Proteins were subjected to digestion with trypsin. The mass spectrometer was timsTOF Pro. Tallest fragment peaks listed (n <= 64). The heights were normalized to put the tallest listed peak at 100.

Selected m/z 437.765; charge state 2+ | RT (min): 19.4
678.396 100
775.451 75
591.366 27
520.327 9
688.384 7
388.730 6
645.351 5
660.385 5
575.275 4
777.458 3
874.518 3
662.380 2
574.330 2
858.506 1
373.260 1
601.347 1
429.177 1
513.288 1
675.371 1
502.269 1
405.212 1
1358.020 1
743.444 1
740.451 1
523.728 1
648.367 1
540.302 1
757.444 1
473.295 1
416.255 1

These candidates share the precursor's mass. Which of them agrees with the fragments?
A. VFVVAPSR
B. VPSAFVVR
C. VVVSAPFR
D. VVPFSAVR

The answer is VPSAFVVR, option B.

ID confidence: 0.99
Fragment ions: y3 373.260, y4 520.327, y5 591.366, y6 678.396, y7 775.451, b5 502.269, y6-H2O 660.385, y7-H2O 757.444, p 874.518